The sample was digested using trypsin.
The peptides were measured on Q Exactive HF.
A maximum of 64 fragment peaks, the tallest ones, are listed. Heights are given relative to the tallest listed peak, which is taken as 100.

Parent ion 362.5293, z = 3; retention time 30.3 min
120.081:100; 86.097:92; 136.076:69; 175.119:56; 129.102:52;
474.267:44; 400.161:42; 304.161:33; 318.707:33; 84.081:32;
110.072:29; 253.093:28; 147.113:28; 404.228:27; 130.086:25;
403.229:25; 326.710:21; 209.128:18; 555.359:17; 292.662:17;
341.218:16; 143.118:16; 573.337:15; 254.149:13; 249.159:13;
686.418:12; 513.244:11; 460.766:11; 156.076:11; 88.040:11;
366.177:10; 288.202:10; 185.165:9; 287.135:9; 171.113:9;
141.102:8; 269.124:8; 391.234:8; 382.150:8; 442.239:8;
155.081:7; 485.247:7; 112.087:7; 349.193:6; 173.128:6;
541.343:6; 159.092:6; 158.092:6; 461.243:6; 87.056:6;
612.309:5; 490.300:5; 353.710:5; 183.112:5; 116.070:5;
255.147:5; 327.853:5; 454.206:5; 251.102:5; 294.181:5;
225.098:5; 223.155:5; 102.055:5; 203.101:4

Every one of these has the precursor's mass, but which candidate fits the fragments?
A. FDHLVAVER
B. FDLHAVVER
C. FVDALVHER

FDHLVAVER, labeled A. Ion matches (b and y): 9 for A, 5 for B and 2 for C.

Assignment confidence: confident
Fragment assignments: imm. L/I at 86.10; imm. D at 88.04; imm. E at 102.06; imm. H at 110.07; imm. R-NH3 at 112.09; imm. F at 120.08; int. VA-CO at 143.12; y1-NH3 at 158.09; int. VA at 171.11; y1 at 175.12; int. DH-CO at 225.10; int. DH at 253.09; y2-NH3 at 287.14; y2 at 304.16; int. DHL at 366.18; b3-H2O at 382.15; b3 at 400.16; y3 at 403.23; y8-NH3++ at 461.24; y4 at 474.27; a4 at 485.25; b4 at 513.24; y5 at 573.34; b5 at 612.31; y6 at 686.42